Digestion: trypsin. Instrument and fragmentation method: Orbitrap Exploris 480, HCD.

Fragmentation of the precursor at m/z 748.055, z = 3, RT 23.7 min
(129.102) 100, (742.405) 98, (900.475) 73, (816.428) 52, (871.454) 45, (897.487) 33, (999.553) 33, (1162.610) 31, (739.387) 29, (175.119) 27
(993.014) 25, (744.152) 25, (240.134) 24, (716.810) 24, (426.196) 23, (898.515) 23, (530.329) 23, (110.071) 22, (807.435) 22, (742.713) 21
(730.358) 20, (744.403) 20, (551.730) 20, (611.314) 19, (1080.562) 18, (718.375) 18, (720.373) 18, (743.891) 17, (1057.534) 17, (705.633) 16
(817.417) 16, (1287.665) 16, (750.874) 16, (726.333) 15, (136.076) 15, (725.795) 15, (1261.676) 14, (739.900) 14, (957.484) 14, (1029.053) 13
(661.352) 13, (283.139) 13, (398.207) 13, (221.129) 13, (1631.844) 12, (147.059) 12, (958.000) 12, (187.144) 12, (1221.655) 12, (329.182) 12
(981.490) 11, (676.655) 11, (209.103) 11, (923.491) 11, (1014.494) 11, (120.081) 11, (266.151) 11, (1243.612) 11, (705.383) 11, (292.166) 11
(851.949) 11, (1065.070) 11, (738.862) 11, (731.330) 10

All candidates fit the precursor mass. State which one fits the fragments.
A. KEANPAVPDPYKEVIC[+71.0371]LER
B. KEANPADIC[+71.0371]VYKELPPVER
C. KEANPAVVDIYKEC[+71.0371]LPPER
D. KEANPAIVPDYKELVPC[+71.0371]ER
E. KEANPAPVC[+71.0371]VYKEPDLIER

KEANPAPVC[+71.0371]VYKEPDLIER, choice E.

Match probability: 90%
Peaks accounted for:
136.076	immonium Y
175.119	y1+
240.134	b2-H2O+
266.151	int. PAP
283.139	int. ANP
292.166	int. YK
329.182	b3+
426.196	b4-NH3+
530.329	y4+
611.314	b6+
718.375	y11++
742.405	y6+
750.874	b13++
807.435	b8+
816.428	y13++
851.949	y14++
871.454	y7+
900.475	y15++
957.484	y16++
981.490	b9+
993.014	y17++
999.553	y8+
1057.534	y18++
1080.562	b10+
1162.610	y9+
1243.612	b11+
1261.676	y10+
1631.844	y13+